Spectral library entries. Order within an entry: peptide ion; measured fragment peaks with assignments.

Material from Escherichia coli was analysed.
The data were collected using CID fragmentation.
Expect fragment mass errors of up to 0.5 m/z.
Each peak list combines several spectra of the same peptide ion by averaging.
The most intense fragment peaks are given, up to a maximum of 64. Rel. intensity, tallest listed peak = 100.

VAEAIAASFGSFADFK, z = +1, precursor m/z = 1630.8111
1613.70 -- 79 / 1612.70 -- 100 "parent-H2O" / 1595.70 -- 28
1594.70 -- 35 / 1466.50 -- 20 "b15-H2O" / 1460.50 -- 22 "y14"
1338.50 -- 21 "b14 M+1" / 1337.40 -- 33 "b14" / 1332.60 -- 33 "y13 M+1"
1331.70 -- 52 "y13" / 1320.50 -- 22 "b14-H2O M+1" / 1319.40 -- 45 "b14-H2O"
1301.50 -- 17 / 1260.60 -- 25 "y12" / 1222.50 -- 17 "b13"
1204.50 -- 19 "b13-H2O" / 1148.40 -- 49 "y11 M+1" / 1147.40 -- 78 "y11"
1134.40 -- 17 / 1133.30 -- 29 / 1129.50 -- 17 "y11-H2O"
1115.30 -- 21 / 1077.40 -- 35 "y10 M+1" / 1076.40 -- 57 "y10"
1020.40 -- 15 / 1006.40 -- 45 "y9 M+1" / 1005.30 -- 87 "y9"
987.40 -- 24 "y9-H2O or b11-NH3" / 986.40 -- 22 "b11-H2O" / 969.90 -- 15
968.20 -- 14 / 949.20 -- 16 / 919.50 -- 27
918.30 -- 52 "y8" / 917.30 -- 19 "b10" / 900.30 -- 15
899.10 -- 17 / 861.00 -- 16 / 860.10 -- 22
854.30 -- 18 / 843.00 -- 14 / 842.20 -- 28
836.10 -- 13 / 818.30 -- 14 / 783.20 -- 17
772.30 -- 34 "y7 M+1" / 771.30 -- 86 "y7" / 753.90 -- 15
747.10 -- 16 / 714.20 -- 25 "y6" / 712.30 -- 18
700.20 -- 32 / 695.10 -- 14 / 659.10 -- 13
658.20 -- 14 / 650.30 -- 13 / 627.20 -- 22 "y5"
626.30 -- 18 "b7" / 624.20 -- 19 / 607.20 -- 19
587.20 -- 26 / 581.30 -- 13 / 579.30 -- 18
561.40 -- 15
Confidence in the match: confident

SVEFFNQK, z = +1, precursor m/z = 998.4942
983.30 -- 10 / 982.30 -- 86 / 981.30 -- 100 "parent-NH3"
980.80 -- 28 / 980.30 -- 24 "parent-H2O" / 979.50 -- 5
979.10 -- 7 / 964.30 -- 8 / 963.30 -- 9
955.20 -- 5 / 921.40 -- 5 / 908.30 -- 5
868.40 -- 5 / 853.20 -- 13 / 852.90 -- 5
852.20 -- 26 "b7" / 836.10 -- 10 / 835.10 -- 20
834.80 -- 10 / 834.10 -- 9 / 818.10 -- 10
817.10 -- 14 / 813.20 -- 16 / 812.90 -- 7
812.20 -- 36 "y6" / 795.10 -- 8 / 794.60 -- 6
794.10 -- 8 / 777.20 -- 5 / 724.10 -- 9 "b6"
707.00 -- 9 / 706.30 -- 13 "b6-H2O" / 706.00 -- 10
689.10 -- 9 / 684.30 -- 28 "y5 M+1" / 683.30 -- 76 "y5"
667.20 -- 7 / 666.20 -- 19 / 649.00 -- 9
648.20 -- 7 / 610.10 -- 5 / 592.10 -- 12 "b5-H2O"
589.20 -- 6 / 588.90 -- 6 / 565.30 -- 6
538.20 -- 5 / 537.20 -- 14 / 536.90 -- 7
536.20 -- 24 "y4" / 535.90 -- 15 / 520.00 -- 6
519.10 -- 11 / 518.80 -- 6 / 502.20 -- 8
501.90 -- 6 / 463.10 -- 6 / 453.10 -- 6
390.00 -- 5 / 389.20 -- 23 "y3" / 373.10 -- 6
372.00 -- 10 / 355.20 -- 13 / 337.20 -- 5
304.20 -- 5
Confidence in the match: confident

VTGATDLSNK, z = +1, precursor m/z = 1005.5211
989.30 -- 13 / 988.40 -- 76 / 987.40 -- 100 "parent-H2O"
971.40 -- 6 / 970.40 -- 19 / 969.40 -- 19
961.40 -- 12 / 953.40 -- 5 / 952.40 -- 8
943.50 -- 4 / 926.50 -- 4 / 906.50 -- 6
888.40 -- 4 / 877.30 -- 5 / 860.30 -- 8
859.20 -- 9 "b9" / 842.30 -- 12 / 841.30 -- 9 "b9-H2O"
824.30 -- 10 / 823.50 -- 4 / 806.30 -- 9 "y8 M+1"
805.30 -- 41 "y8" / 788.30 -- 7 / 787.10 -- 4
748.50 -- 7 / 745.30 -- 6 / 728.30 -- 4 "b8-H2O M+1"
727.30 -- 14 "b8-H2O" / 710.20 -- 5 / 709.40 -- 8
678.40 -- 4 "y6 M+1" / 677.30 -- 16 "y6" / 660.30 -- 5
659.30 -- 7 "b7 M+1" / 658.20 -- 15 "b7" / 642.20 -- 4
641.20 -- 7 / 640.10 -- 27 / 630.20 -- 5
622.10 -- 11 / 614.20 -- 6 / 613.40 -- 7
612.10 -- 4 / 596.10 -- 10 / 595.10 -- 5
579.10 -- 5 / 578.20 -- 4 / 576.20 -- 15 "y5"
559.20 -- 9 "y5-NH3" / 545.40 -- 8 / 541.10 -- 14
527.10 -- 8 "b6-H2O" / 523.30 -- 7 / 509.30 -- 13
500.10 -- 4 / 491.10 -- 4 / 462.20 -- 6 "y4 M+1"
461.20 -- 33 "y4" / 446.30 -- 6 / 444.10 -- 5
443.20 -- 6 / 428.00 -- 7 / 409.90 -- 7
348.20 -- 12 "y3"
Confidence in the match: confident

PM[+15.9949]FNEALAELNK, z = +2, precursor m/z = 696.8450
1247.50 -- 4 / 1150.60 -- 7 / 1149.60 -- 22 "y10 M+1"
1148.50 -- 43 "y10" / 1132.50 -- 6 "b10" / 1131.50 -- 3 "y10-NH3"
1020.40 -- 5 / 1019.30 -- 10 / 1003.50 -- 3
1002.50 -- 10 "y9 M+1" / 1001.50 -- 16 "y9" / 955.40 -- 3
938.40 -- 7 / 890.30 -- 5 "b8" / 888.50 -- 4 "y8 M+1"
887.40 -- 10 "y8" / 873.30 -- 6 "b8-NH3" / 855.50 -- 3
819.40 -- 6 "b7" / 803.30 -- 3 "b7-NH3 M+1" / 802.30 -- 8 "b7-NH3"
759.50 -- 8 "y7 M+1" / 758.40 -- 23 "y7" / 687.40 -- 12 "y6"
686.10 -- 13 / 680.20 -- 6 / 679.30 -- 9
678.20 -- 7 / 677.30 -- 6 / 671.30 -- 4
670.40 -- 3 "y6-NH3" / 666.10 -- 11 / 665.10 -- 100
662.40 -- 3 / 657.10 -- 5 / 656.20 -- 12
653.50 -- 6 / 651.10 -- 5 / 648.80 -- 4
642.30 -- 3 / 639.90 -- 3 / 638.70 -- 4
636.30 -- 4 "b5 M+1" / 635.30 -- 12 "b5" / 625.20 -- 4
618.20 -- 5 "b5-NH3" / 617.30 -- 4 "b5-H2O" / 590.10 -- 3
575.40 -- 7 "y5 M+1" / 574.40 -- 27 "y5" / 571.30 -- 4
507.30 -- 4 / 506.20 -- 6 "b4" / 504.30 -- 4 "y4 M+1"
503.30 -- 16 "y4" / 485.30 -- 5 "y4-H2O" / 392.20 -- 6 "b3"
375.30 -- 3 "y3 M+1" / 374.30 -- 14 "y3" / 328.20 -- 4
261.20 -- 8 "y2" / 245.10 -- 10 "b2" / 244.20 -- 3 "y2-NH3"
226.10 -- 3
Confidence in the match: confident